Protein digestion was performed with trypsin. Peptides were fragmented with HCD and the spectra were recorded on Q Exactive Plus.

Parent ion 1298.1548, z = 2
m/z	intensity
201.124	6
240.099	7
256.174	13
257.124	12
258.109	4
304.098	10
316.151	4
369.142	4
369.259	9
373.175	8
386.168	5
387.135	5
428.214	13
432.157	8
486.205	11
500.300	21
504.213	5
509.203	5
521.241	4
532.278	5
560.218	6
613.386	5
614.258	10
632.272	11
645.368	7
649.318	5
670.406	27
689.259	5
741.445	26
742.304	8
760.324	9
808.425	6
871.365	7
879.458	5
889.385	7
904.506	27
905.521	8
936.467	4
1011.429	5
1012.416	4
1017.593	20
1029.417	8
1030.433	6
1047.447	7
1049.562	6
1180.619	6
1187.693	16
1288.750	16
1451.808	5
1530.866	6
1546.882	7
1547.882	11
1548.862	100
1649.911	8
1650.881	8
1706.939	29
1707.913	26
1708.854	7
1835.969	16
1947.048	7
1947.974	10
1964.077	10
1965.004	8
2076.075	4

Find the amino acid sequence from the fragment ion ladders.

For precursor m/z 1298.1548 and charge 2+: neutral mass 2594.295 Da.

Take water plus a proton (19.018) as the start and read the y series from the C-terminus:
y ion 256.174: +237.156 = a gap of unknown composition
y ion 369.259: +113.085 = L/I
y ion 500.300: +131.041 = M
y ion 613.386: +113.086 = L/I
y ion 670.406: +57.020 = G
y ion 741.445: +71.039 = A
y ion 904.506: +163.061 = Y
y ion 1017.593: +113.087 = L/I
y ion 1187.693: +170.100 = a gap that fits A + V, or G + L/I (order open)
y ion 1288.750: +101.057 = T
y ion 1451.808: +163.058 = Y
y ion 1548.862: +97.054 = P
y ion 1649.911: +101.049 = T
y ion 1706.939: +57.028 = G
y ion 1835.969: +129.030 = E
Last y ion to MH+: 759.33 = a gap of unknown composition

b ions: N-terminus first, starting mass one proton (1.007):
b2 201.124: +200.117 = a gap that fits L/I + S, or T + V (order open)
b3 316.151: +115.027 = D
b4 373.175: +57.024 = G
b5 504.213: +131.038 = M
b6 632.272: +128.059 = Q
b7 760.324: +128.052 = Q
b ion 1047.447: +287.123 = a gap that fits M + R, or T + W (order open)

From these steps alone: <200.117>DGMQQEGTPYT<170.100>LYAGLML<237.156>. Leu and Ile weigh the same, so both are written L.

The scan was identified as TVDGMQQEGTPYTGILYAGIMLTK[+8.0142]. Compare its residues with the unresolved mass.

The gap of 200.117 is TV, calculated 200.116.
The gap of 170.100 is GI, calculated 170.106.
The gap of 237.156 is TK[+8.0142], calculated 237.157.
Peptide mass: 2594.285 Da (calculated).

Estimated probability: 99%
Peaks accounted for:
  256.174 y2 +TK[+8.0142]
  369.259 y3 +L
  500.300 y4 +M
  613.386 y5 +I
  670.406 y6 +G
  741.445 y7 +A
  904.506 y8 +Y
  1017.593 y9 +L
  1187.693 y11 +GI
  1288.750 y12 +T
  1451.808 y13 +Y
  1548.862 y14 +P
  1649.911 y15 +T
  1706.939 y16 +G
  1835.969 y17 +E
  201.124 b2 +TV
  316.151 b3 +D
  373.175 b4 +G
  504.213 b5 +M
  632.272 b6 +Q
  760.324 b7 +Q
  1047.447 b10 +EGT
  1530.866 y14-H2O
  486.205 b5-H2O
  614.258 b6-H2O
  871.365 b8-H2O
  240.099 int QE-H2O
  257.124 int QQ
  258.109 int QE
  304.098 int DGM
  386.168 int QQE
  432.157 int DGMQ
  532.278 int PYTGI